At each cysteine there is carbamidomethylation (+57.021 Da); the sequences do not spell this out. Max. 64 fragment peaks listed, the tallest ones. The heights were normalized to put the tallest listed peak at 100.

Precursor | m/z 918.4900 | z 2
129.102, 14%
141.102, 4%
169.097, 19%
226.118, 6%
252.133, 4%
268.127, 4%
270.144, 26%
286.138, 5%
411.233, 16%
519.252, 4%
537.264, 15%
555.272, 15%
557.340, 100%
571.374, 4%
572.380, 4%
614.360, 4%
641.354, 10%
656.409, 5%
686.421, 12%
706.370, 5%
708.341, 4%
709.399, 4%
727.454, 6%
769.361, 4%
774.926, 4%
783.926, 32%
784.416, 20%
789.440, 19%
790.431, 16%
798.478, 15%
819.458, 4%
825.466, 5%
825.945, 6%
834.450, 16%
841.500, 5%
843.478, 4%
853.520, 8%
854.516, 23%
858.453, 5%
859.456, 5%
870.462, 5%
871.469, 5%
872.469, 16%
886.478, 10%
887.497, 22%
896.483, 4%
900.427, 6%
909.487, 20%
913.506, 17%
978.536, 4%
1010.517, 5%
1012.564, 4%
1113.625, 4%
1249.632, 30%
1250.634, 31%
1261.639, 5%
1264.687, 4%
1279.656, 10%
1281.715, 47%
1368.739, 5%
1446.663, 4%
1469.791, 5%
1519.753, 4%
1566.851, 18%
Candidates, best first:
1. PATPTSPATVDAAVPGAGKK [0.90]
Modified residues: none | Chemical formula: C80H134N22O27 | Bonds covered: 11 of 19 | Protein: Phostensin (PPP1R18, Q6NYC8) | Species: Homo sapiens
Annotation:
129.102: y1-18
141.102: a2
169.097: b2
226.118: internal-PGA
252.133: b3-18
268.127: internal-PTS-18
270.144: b3
286.138: internal-PTS
411.233: internal-PGAGK
537.264: b6-18
555.272: b6
557.340: y6
641.354: y14^2
656.409: y7
774.926: y17-18^2
783.926: y17^2
798.478: y9
825.945: y18-17^2
834.450: y18^2
896.483: y10-17
909.487: prec-18^2
913.506: y10
1012.564: y11
1113.625: y12
1261.639: b14-18
1264.687: y14-17
1279.656: b14
1281.715: y14
1368.739: y15
1469.791: y16
1566.851: y17

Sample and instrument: The sample material stems from Homo sapiens. Fragmentation by HCD.